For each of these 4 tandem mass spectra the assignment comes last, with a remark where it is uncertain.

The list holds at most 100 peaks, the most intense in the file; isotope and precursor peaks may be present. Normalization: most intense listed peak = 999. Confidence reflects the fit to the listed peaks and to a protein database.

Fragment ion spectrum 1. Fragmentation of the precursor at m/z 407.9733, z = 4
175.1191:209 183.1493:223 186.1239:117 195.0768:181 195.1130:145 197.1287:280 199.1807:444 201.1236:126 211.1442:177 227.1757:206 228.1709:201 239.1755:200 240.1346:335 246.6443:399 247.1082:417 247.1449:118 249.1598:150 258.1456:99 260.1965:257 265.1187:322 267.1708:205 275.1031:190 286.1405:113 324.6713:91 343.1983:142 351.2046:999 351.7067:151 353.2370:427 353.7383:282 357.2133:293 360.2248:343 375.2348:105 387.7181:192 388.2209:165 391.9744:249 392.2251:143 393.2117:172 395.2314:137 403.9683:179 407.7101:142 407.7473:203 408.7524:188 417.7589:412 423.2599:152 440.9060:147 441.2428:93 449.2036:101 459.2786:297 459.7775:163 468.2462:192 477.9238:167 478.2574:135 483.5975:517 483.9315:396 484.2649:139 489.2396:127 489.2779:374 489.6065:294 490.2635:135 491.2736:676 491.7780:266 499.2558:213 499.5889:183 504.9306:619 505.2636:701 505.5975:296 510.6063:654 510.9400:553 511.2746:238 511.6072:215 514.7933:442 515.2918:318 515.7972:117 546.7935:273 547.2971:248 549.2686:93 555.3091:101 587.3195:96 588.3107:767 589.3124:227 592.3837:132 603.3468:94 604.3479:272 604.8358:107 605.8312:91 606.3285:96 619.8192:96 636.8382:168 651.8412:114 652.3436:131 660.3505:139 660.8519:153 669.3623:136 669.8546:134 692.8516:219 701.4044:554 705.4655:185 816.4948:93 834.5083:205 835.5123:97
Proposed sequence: VKEYQMELK[+57.0215]YLK (low, 40%) / VKEYQM[+57.0215]ELKYLK (very low, 25%) / VKEYQME[+57.0215]LKYLK (very low, 5%) / another sequence or form (very low, 30%)
Ion assignments for the leading candidate: y7 2+ = 491.2736 | y11 3+ = 510.6063 | y11 3+ isotope = 510.9400 | b3 = 357.2133 | y8-NH3 2+ = 546.7935 | y7 2+ isotope = 491.7780 | y2 = 260.1965 | y8-NH3 2+ isotope = 547.2971 | y11 3+ 2nd isotope = 511.2746 | y10-NH3 2+ = 692.8516 | y11 3+ 3rd isotope = 511.6072 | b2 = 228.1709 | b2-NH3 = 211.1442 | y9 2+ = 636.8382 | y3 = 423.2599 | y8 2+ = 555.3091 | b5 2+ = 324.6713

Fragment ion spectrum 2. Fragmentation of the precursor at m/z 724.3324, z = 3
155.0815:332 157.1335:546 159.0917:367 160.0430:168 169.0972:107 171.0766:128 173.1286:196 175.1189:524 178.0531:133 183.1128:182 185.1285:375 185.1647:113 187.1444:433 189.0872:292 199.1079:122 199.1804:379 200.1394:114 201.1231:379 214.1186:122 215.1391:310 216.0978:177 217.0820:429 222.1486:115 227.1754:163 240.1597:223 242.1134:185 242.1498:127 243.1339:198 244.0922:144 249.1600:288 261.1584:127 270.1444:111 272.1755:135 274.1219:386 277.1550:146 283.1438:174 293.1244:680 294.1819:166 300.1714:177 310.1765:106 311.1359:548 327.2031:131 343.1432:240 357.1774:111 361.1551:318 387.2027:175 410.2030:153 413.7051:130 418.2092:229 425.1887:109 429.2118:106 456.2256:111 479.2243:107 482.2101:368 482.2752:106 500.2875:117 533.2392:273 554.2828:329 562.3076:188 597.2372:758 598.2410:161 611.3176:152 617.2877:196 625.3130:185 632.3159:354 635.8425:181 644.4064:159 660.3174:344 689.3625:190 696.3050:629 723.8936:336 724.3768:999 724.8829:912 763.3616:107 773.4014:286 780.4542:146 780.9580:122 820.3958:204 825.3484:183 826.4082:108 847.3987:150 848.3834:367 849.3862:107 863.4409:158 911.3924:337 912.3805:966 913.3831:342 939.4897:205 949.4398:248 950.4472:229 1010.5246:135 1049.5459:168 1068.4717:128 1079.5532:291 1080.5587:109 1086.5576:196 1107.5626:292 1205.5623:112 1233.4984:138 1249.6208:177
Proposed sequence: LC[+57.0215]SLWLENSGVSEVN[+0.9840]GMM[+15.9949]K (low, 55%) / LC[+57.0215]SLWLENSGVSEVN[+0.9840]GM[+15.9949]MK (low, 45%)
Ion assignments for the leading candidate: y8 = 912.3805 | y5 = 597.2372 | y6 = 696.3050 | b2 = 274.1219 | y4 = 482.2101 | immonium W = 159.0917 | y8-CH4SO = 848.3834 | b5 = 660.3174 | y8 isotope = 913.3831 | b3 = 361.1551 | b6 = 773.4014 | y5-CH4SO = 533.2392 | y17 2+ = 949.4398 | b3-H2O = 343.1432 | y4-CH4SO = 418.2092 | y7 = 825.3484 | internal SLW = 387.2027 | y5 isotope = 598.2410 | y10 = 1068.4717 | internal SLWL = 500.2875 | internal LEN = 357.1774 | b4-H2O = 456.2256 | y3 = 425.1887 | y8-CH4SO isotope = 849.3862 | internal WLE = 429.2118

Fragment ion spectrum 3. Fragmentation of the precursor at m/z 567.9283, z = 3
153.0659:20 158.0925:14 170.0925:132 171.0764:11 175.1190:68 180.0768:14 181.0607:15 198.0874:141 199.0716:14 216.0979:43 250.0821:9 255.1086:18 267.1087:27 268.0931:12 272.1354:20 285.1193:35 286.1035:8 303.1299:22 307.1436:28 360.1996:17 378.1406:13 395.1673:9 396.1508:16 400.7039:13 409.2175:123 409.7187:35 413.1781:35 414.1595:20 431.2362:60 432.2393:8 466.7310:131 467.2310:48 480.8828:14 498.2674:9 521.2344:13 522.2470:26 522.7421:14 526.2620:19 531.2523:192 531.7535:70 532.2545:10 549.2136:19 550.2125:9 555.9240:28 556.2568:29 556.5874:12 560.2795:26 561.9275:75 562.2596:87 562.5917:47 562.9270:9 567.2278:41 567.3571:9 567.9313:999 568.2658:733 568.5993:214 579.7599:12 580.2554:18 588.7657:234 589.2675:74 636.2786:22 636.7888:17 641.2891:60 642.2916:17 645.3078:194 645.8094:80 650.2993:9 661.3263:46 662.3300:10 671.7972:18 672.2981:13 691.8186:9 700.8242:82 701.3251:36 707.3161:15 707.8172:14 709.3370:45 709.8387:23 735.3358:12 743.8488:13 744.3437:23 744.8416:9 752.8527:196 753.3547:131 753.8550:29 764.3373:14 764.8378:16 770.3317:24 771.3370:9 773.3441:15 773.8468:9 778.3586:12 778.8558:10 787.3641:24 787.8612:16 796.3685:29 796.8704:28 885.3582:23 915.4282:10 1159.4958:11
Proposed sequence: QS[-18.0106]SQLDEDRTEAANR (low, 60%) / QSS[-18.0106]QLDEDRTEAANR (very low, 30%) / another sequence or form (very low, 10%)
Ion assignments for the leading candidate: precursor 3+ = 567.9313 | precursor 3+ isotope = 568.2658 | y10 2+ = 588.7657 | precursor 3+ 2nd isotope = 568.5993 | y13 2+ = 752.8527 | y11 2+ = 645.3078 | y9 2+ = 531.2523 | b2 = 198.0874 | a2 = 170.0925 | y8 2+ = 466.7310 | y13 2+ isotope = 753.3547 | y7 2+ = 409.2175 | precursor-NH3 3+ = 562.2596 | y12-NH3 2+ = 700.8242 | y11 2+ isotope = 645.8094 | precursor-H2O 3+ = 561.9275 | y10 2+ isotope = 589.2675 | y9 2+ isotope = 531.7535 | y1 = 175.1190 | b6 = 641.2891 | y4 = 431.2362 | y8 2+ isotope = 467.2310 | precursor-NH3 3+ isotope = 562.5917 | y6 = 661.3263 | y12 2+ = 709.3370 | internal SQ = 216.0979 | y12-NH3 2+ isotope = 701.3251 | b4 = 413.1781 | b3 = 285.1193 | y7 2+ isotope = 409.7187 | y13 2+ 2nd isotope = 753.8550 | b3-H2O = 267.1087 | y5 = 560.2795 | y9-H2O 2+ = 522.2470 | y14 2+ = 787.3641 | b7 = 770.3317 | y12 2+ isotope = 709.8387 | y13-NH3 2+ = 744.3437 | b8 = 885.3582 | b11 2+ = 636.2786 | y2-NH3 = 272.1354 | b5 = 526.2620 | b12 2+ = 671.7972 | y10-NH3 2+ = 580.2554 | y3 = 360.1996 | y11-NH3 2+ = 636.7888 | b6 isotope = 642.2916 | b14 2+ isotope = 764.8378 | y14 2+ isotope = 787.8612 | b4-NH3 = 396.1508 | b13 2+ = 707.3161 | b2-NH3 = 181.0607 | b14 2+ = 764.3373 | b2-H2O = 180.0768 | y9-NH3 2+ = 522.7421 | y1-NH3 = 158.0925 | b13 2+ isotope = 707.8172 | b9 2+ = 521.2344 | y13-H2O 2+ = 743.8488 | b12 2+ isotope = 672.2981 | y7-NH3 2+ = 400.7039 | b3-NH3 = 268.0931 | y10-H2O 2+ = 579.7599 | y14-H2O 2+ = 778.3586 | y10-NH3 = 1159.4958 | y6 isotope = 662.3300 | y14-H2O 2+ isotope = 778.8558 | y9 2+ 2nd isotope = 532.2545 | y8-NH3 = 915.4282 | precursor-NH3 3+ 2nd isotope = 562.9270 | b4-H2O = 395.1673 | y13-NH3 2+ isotope = 744.8416 | b7 isotope = 771.3370 | a5 = 498.2674 | y4 isotope = 432.2393

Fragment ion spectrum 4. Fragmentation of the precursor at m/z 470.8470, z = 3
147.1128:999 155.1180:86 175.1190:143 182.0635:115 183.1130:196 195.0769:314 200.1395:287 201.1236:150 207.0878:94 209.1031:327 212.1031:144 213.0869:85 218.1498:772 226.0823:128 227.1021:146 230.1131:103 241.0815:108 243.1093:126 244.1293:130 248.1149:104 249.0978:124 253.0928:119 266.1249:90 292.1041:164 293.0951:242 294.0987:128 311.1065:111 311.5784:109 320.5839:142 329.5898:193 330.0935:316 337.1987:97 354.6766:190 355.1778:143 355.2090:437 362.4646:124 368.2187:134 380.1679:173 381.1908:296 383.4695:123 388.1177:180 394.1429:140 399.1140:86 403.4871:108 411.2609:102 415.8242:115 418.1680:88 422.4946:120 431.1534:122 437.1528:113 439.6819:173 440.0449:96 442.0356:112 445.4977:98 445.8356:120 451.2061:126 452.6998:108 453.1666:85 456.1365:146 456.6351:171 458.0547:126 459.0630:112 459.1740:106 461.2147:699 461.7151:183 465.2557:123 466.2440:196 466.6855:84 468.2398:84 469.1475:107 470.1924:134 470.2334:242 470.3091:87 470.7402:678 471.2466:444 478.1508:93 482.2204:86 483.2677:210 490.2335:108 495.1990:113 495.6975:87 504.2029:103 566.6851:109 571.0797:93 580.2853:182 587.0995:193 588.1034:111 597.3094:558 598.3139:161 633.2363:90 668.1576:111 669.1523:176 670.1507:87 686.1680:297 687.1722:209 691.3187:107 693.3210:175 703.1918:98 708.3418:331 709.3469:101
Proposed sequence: QEM[+15.9949]EVQNQHAK, carrying an iron(III) ion in place of three protons (+52.911 Da) at an undetermined site (fairly high, 90%)
Ion assignments: y1 = 147.1128 | y2 = 218.1498 | y5 = 597.3094 | y3 = 355.2090 | y6-NH3 = 708.3418 | b5 = 686.1680 | y2-H2O = 200.1395 | internal VQNQ = 470.2334 | y4 = 483.2677 | b5 isotope = 687.1722 | y4-NH3 = 466.2440 | b4 = 587.0995 | y6-NH3 2+ = 354.6766 | y5-NH3 = 580.2853 | internal NQH = 380.1679 | y5 isotope = 598.3139 | y2-NH3 = 201.1236 | y6-NH3 2+ isotope = 355.1778 | internal NQHA = 451.2061 | b3 = 458.0547 | y4-H2O = 465.2557 | b5-H2O = 668.1576 | b4 isotope = 588.1034 | y6-NH3 isotope = 709.3469 | y3-H2O = 337.1987 | b3-H2O = 440.0449 | y8-H2O 2+ = 468.2398

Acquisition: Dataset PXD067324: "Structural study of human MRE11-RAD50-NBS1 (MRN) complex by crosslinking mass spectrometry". Sample organism: Homo sapiens. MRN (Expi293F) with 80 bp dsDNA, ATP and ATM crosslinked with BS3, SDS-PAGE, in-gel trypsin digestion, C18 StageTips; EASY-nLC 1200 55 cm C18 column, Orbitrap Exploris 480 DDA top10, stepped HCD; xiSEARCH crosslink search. Digestion protease: trypsin. The instrument was Orbitrap Exploris 480. Fragment peaks have been charge-reduced to 1+ wherever their charge could be determined.